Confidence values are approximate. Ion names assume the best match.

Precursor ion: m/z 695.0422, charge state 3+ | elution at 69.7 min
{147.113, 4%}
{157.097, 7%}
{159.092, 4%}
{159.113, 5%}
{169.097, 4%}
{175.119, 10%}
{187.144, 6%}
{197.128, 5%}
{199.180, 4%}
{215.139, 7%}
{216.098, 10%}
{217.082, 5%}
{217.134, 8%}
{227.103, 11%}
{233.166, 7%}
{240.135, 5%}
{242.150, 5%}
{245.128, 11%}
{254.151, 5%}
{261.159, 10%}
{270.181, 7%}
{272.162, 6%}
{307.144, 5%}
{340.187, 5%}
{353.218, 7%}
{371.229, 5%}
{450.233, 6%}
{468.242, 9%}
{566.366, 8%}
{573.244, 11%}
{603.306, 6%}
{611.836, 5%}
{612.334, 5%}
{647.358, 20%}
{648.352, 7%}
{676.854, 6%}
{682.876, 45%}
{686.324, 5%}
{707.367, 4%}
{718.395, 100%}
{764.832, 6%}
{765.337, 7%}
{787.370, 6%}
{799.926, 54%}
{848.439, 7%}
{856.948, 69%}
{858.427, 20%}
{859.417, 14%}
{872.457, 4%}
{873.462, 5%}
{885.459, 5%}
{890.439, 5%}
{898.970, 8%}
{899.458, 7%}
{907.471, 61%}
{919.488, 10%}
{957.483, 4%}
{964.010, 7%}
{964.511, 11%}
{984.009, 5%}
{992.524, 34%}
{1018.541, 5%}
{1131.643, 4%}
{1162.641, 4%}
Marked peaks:
- 175.12: y1 +R
- 611.84: y10²⁺
- 647.36: y11²⁺ +A
- 682.88: y12²⁺ +A
- 718.40: y13²⁺ +A
- 799.93: y14²⁺ +Y
- 856.95: y15²⁺ +N
- 907.47: y16²⁺ +T
- 964.01: y17²⁺ +L
- 992.52: y18²⁺ +G
- 157.10: b2 +VG
- 270.18: b3 +L
- 371.23: b4 +T
- 848.44: y15-NH3²⁺
- 984.01: y18-NH3²⁺
- 353.22: b4-H2O
- 468.24: b5-NH3
- 187.14: internal-LT-CO
- 197.13: internal-LT-H2O
- 215.14: internal-LT
- 216.10: internal-TN
- 254.15: internal-GLT-H2O
- 272.16: internal-GLT
- 612.33: y10²⁺ M+1
- 964.51: y17²⁺ M+1
First choice: VGLTNYAAAYC[Carbamidomethyl]TGLLLARR
Probability correct: 99%
Molecular formula: C92H151N27O26S | Calculated monoisotopic mass: 2082.1044 Da | Mass error: +0.2 ppm | Bonds covered: 10 of 18 | From protein: Large ribosomal subunit protein uL18 (Rpl5, P47962) | Organism: Mus musculus | Observed mass: 2082.105 Da | Order taken from the database: Y10-R18

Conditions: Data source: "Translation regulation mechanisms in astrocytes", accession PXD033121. Organism of origin: Mus musculus. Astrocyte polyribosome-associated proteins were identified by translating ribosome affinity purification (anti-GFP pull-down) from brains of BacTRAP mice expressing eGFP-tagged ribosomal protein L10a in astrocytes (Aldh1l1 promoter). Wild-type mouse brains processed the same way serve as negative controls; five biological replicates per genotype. Proteins were cut into peptides with trypsin. The fragmentation method was HCD, and the measurements were made on Q Exactive HF.